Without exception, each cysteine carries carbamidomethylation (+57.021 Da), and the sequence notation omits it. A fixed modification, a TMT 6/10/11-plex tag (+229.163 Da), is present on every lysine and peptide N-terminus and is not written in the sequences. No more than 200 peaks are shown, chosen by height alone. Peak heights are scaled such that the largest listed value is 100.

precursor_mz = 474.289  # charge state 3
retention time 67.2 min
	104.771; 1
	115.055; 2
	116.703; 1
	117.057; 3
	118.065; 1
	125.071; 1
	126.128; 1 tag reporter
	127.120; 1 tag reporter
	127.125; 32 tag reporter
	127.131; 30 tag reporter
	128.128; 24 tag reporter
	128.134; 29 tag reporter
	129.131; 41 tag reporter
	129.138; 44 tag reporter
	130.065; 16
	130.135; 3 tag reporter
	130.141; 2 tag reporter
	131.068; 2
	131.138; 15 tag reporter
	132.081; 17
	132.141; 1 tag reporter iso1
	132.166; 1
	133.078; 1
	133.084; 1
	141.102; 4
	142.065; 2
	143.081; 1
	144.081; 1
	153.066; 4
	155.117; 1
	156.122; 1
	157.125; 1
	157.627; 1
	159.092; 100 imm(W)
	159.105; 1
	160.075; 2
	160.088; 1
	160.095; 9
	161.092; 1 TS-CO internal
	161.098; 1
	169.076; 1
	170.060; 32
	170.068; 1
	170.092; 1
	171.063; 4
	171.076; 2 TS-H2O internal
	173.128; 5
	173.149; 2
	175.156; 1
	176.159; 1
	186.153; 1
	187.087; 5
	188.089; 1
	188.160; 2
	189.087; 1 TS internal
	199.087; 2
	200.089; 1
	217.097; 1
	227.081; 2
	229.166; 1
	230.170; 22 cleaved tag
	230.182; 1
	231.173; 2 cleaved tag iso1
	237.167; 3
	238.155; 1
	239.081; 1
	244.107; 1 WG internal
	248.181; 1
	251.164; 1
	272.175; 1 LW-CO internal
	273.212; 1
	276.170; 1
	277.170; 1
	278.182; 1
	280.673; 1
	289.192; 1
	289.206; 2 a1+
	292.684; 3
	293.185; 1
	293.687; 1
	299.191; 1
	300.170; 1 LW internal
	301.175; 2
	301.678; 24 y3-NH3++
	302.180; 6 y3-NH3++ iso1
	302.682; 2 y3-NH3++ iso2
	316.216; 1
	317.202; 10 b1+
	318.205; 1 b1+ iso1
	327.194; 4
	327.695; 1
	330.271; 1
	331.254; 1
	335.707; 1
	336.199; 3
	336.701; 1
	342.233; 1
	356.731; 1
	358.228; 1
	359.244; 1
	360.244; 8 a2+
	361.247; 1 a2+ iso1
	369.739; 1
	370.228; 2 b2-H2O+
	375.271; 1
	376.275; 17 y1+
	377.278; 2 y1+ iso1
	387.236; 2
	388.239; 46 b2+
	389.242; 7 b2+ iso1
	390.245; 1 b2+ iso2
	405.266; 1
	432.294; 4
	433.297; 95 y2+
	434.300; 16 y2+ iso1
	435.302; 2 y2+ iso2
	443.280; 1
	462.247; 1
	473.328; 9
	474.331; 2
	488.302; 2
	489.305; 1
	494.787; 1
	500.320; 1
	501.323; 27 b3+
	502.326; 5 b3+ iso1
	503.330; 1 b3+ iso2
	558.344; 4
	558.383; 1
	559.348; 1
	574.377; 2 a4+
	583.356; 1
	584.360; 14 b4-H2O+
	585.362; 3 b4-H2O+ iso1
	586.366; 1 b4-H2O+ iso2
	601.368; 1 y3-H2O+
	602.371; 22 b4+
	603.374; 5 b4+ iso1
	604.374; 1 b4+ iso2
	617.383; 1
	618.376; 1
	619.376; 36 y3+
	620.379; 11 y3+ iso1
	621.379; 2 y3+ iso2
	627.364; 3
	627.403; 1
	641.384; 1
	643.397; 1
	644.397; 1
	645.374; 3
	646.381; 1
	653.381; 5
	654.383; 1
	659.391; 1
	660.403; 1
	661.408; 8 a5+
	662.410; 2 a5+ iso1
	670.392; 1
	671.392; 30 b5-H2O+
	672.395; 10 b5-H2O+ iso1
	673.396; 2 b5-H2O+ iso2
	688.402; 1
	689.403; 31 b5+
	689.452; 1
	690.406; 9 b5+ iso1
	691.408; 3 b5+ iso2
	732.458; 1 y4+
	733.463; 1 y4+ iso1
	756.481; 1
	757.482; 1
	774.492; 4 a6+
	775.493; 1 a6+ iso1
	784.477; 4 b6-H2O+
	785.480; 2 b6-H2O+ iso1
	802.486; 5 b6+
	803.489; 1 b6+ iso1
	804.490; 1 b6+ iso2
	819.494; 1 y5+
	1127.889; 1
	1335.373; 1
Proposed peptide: SAITSLWGK
Confidence: 0.99
PTMs: only the fixed ones | Elemental formula: C60[13C]8H111N13[15N]2O17 | Calculated mass: 1419.8491 Da | Matched intensity: 80%

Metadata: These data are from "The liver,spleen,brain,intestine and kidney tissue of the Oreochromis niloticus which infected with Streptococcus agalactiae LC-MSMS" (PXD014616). The sample is from Oreochromis niloticus niloticus. Experimental condition: fraction: 10. Proteolysis was carried out with trypsin. Fragment spectra were generated by HCD and measured on Q Exactive.